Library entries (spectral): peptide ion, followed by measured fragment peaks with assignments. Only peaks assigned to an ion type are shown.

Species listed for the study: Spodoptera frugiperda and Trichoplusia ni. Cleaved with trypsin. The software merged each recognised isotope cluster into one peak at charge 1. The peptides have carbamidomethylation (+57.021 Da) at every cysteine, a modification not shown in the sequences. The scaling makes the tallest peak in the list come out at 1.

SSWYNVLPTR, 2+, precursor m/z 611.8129
picco 136.076 int. 0.073 (imm. Y)
picco 147.076 int. 0.042 (a2)
picco 159.092 int. 0.623 (imm. W)
picco 175.072 int. 0.044 (b2)
picco 175.120 int. 0.085 (y1)
picco 199.108 int. 0.018 (internal-PT)
picco 214.118 int. 0.019 (internal-NV)
picco 246.124 int. 0.018 (internal-SW-CO)
picco 274.120 int. 0.036 (internal-SW)
picco 322.156 int. 0.107 (internal-WY-CO)
picco 343.140 int. 0.240 (b3-H2O)
picco 350.151 int. 0.045 (internal-WY)
picco 356.191 int. 0.067 (y3-NH3)
picco 361.150 int. 0.092 (b3)
picco 373.220 int. 0.500 (y3)
picco 377.182 int. 0.044 (internal-YNV)
picco 464.194 int. 0.044 (internal-WYN)
picco 469.280 int. 0.011 (y4-NH3)
picco 486.303 int. 0.494 (y4)
picco 516.270 int. 0.041 (y8-NH3^2)
picco 585.372 int. 0.309 (y5)
picco 621.231 int. 0.021 (b5-NH3)
picco 682.393 int. 0.020 (y6-NH3)
picco 699.415 int. 0.827 (y6)
picco 737.329 int. 0.037 (b6)
picco 845.460 int. 0.019 (y7-NH3)
picco 862.480 int. 1.000 (y7)
picco 1031.530 int. 0.011 (y8-NH3)
picco 1048.554 int. 0.167 (y8)
Match confidence: 0.99

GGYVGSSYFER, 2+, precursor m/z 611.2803
picco 120.081 int. 0.035 (imm. F)
picco 136.076 int. 0.432 (imm. Y)
picco 175.119 int. 0.046 (y1)
picco 250.119 int. 0.017 (a3)
picco 278.114 int. 0.265 (b3)
picco 304.163 int. 0.017 (y2)
picco 406.210 int. 0.017 (a5)
picco 434.205 int. 0.020 (b5)
picco 451.231 int. 0.020 (y3)
picco 614.295 int. 0.026 (y4)
picco 701.328 int. 0.082 (y5)
picco 788.357 int. 0.166 (y6)
picco 845.380 int. 1.000 (y7)
picco 926.436 int. 0.015 (y8-H2O)
picco 944.448 int. 0.254 (y8)
Match confidence: 0.99

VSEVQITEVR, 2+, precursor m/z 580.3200
picco 169.097 int. 0.072 (b2-H2O)
picco 175.119 int. 0.106 (y1)
picco 187.108 int. 0.099 (b2)
picco 274.187 int. 0.097 (y2)
picco 298.141 int. 0.144 (b3-H2O)
picco 316.151 int. 0.295 (b3)
picco 504.278 int. 0.278 (y4)
picco 617.362 int. 0.557 (y5)
picco 745.423 int. 1.000 (y6)
picco 844.490 int. 0.459 (y7)
picco 1060.565 int. 0.421 (y9)
Match confidence: 0.99

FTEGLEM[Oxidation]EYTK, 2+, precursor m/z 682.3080
picco 120.081 int. 0.826 (imm. F)
picco 129.102 int. 0.061 (y1-H2O)
picco 130.087 int. 0.053 (y1-NH3)
picco 136.076 int. 0.126 (imm. Y)
picco 147.113 int. 0.151 (y1)
picco 221.128 int. 0.729 (a2)
picco 231.115 int. 0.450 (b2-H2O)
picco 248.159 int. 0.231 (y2)
picco 249.124 int. 0.297 (b2)
picco 288.118 int. 0.070 (internal-TEG)
picco 300.156 int. 0.043 (internal-EGL)
picco 360.154 int. 0.191 (b3-H2O)
picco 411.225 int. 0.194 (y3)
picco 435.189 int. 0.049 (b4)
picco 540.269 int. 0.173 (y4)
picco 623.300 int. 0.123 (y5-CH4SO)
picco 673.805 int. 0.044 (p-NH3^2)
picco 687.305 int. 0.276 (y5)
picco 752.350 int. 0.233 (y6-CH4SO)
picco 798.340 int. 0.113 (y6-H2O)
picco 816.344 int. 0.545 (y6)
picco 865.435 int. 0.063 (y7-CH4SO)
picco 922.453 int. 0.481 (y8-CH4SO)
picco 929.429 int. 0.159 (y7)
picco 986.451 int. 1.000 (y8)
picco 1051.496 int. 0.624 (y9-CH4SO)
picco 1097.489 int. 0.135 (y9-H2O)
picco 1115.498 int. 0.582 (y9)
picco 1216.547 int. 0.229 (y10)
Match confidence: 0.99

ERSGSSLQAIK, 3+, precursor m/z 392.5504
picco 129.103 int. 0.218 (y1-H2O)
picco 130.086 int. 0.293 (y1-NH3)
picco 145.060 int. 0.012 (internal-SG)
picco 147.113 int. 0.519 (y1)
picco 157.134 int. 0.093 (internal-AI-CO)
picco 172.108 int. 0.061 (internal-QA-CO)
picco 173.129 int. 0.129 (internal-SL-CO)
picco 185.129 int. 0.023 (internal-AI)
picco 200.103 int. 0.160 (internal-QA)
picco 201.125 int. 0.016 (internal-SL)
picco 242.151 int. 0.084 (internal-LQ)
picco 242.186 int. 0.021 (y2-H2O)
picco 250.115 int. 0.030 (b5-H2O^2)
picco 260.197 int. 0.271 (y2)
picco 269.124 int. 0.090 (b2-NH3)
picco 286.151 int. 0.085 (b2)
picco 313.187 int. 0.266 (internal-LQA)
picco 329.185 int. 0.022 (internal-SLQ)
picco 331.234 int. 0.354 (y3)
picco 345.184 int. 0.045 (a3)
picco 373.181 int. 0.033 (b3)
picco 400.218 int. 0.038 (internal-SLQA)
picco 402.211 int. 0.058 (a4)
picco 412.194 int. 0.193 (b4-H2O)
picco 430.204 int. 0.250 (b4)
picco 441.282 int. 0.246 (y4-H2O)
picco 442.266 int. 0.712 (y4-NH3)
picco 459.293 int. 0.466 (y4)
picco 489.243 int. 0.139 (a5)
picco 499.226 int. 0.325 (b5-H2O)
picco 517.238 int. 0.254 (b5)
picco 572.376 int. 0.175 (y5)
picco 576.273 int. 0.610 (a6)
picco 586.258 int. 0.857 (b6-H2O)
picco 604.269 int. 1.000 (b6)
picco 659.411 int. 0.094 (y6)
picco 689.358 int. 0.224 (a7)
picco 699.341 int. 0.041 (b7-H2O)
picco 717.356 int. 0.185 (b7)
Match confidence: 0.99